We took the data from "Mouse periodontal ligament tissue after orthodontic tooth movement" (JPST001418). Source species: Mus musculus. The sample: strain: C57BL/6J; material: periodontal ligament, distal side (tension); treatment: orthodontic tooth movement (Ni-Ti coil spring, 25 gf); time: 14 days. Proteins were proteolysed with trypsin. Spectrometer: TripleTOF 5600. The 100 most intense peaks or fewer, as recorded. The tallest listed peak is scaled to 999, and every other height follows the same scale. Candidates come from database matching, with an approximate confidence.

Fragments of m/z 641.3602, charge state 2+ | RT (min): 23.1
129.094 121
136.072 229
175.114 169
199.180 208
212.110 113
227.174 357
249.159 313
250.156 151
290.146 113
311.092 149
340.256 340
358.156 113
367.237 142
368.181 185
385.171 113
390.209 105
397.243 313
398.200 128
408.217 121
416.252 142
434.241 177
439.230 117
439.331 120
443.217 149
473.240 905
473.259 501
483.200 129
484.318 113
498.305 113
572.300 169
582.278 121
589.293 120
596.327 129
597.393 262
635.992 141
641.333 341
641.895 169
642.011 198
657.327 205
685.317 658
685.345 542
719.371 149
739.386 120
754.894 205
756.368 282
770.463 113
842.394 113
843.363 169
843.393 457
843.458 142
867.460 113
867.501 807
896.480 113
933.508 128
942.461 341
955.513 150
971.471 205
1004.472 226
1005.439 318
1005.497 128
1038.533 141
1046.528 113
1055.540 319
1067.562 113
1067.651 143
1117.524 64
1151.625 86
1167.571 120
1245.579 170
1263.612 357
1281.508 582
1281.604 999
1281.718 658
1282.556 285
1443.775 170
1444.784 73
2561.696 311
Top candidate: LLIVSAPDPSNR (confidence 99%)
PTMs: none | Formula: C56H96N16O18 | Mass error: -2.3 ppm | Source protein: Sushi repeat-containing protein SRPX2 (Srpx2, Q8R054) | Measured neutral mass: 1280.706 Da | Order taken from the database: P7-D8, P9-R12
Fragment annotation:
- y4, 473.240
- y6, 685.317
- p, 1281.718
- y8, 843.393
- b2, 227.174
- y9, 942.461
- b3, 340.256
- y10, 1055.540
- y7, 756.368
- b6, 597.393
- a2, 199.180
- y10-NH3, 1038.533
- b4, 439.331
- y11-NH3, 1151.625